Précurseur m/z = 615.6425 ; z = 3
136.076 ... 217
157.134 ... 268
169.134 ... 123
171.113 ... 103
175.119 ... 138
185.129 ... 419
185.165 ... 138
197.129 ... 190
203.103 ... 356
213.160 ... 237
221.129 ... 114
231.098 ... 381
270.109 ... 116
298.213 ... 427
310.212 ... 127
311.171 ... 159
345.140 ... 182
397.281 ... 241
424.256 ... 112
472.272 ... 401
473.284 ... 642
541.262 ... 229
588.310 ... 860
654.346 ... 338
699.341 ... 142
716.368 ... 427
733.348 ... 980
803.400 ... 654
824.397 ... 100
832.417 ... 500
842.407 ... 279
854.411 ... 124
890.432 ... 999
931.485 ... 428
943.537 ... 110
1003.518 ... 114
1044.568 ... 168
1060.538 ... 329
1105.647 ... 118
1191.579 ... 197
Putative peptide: TENPVIMGLSSQN[Deamidated]GQLR
P(correct): 99%
Alternative assignments: none
PTMs: deamidation on N13
Calculated monoisotopic mass: 1843.9098 Da
Bond coverage: 12 of 16
Protein match: Probable ATP-dependent RNA helicase DDX6 (DDX6, P26196)
Position in protein: 6-22
Protein's organism: Homo sapiens
Annotated peaks:
y1+ 175.119
y4+ 473.284
y5+ 588.310
y6+ 716.368
y7+ 803.400
y8+ 890.432
y9+ 1003.518
y10+ 1060.538
y11+ 1191.579
b2+ 231.098
b3+ 345.140
b5+ 541.262
b6+ 654.346
b8+ 842.407
y6-NH3+ 699.341
b8-H2O+ 824.397
a2+ 203.103
internal PV-CO 169.134
internal GL 171.113
internal VI-CO 185.165
internal PV 197.129
internal VI 213.160
internal PVI 310.212
internal NPV 311.171
internal NPVI 424.256

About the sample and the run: The origin of the sample is Homo sapiens. Recorded for this sample: strain: A549; material: cells; treatment: TNF-alpha; extract: diGly ubiquitin remnant enrichment, SCX fractionation; method: SILAC labelling; fraction: 1. The peptides result from digestion with trypsin. Precursor fragmentation: HCD.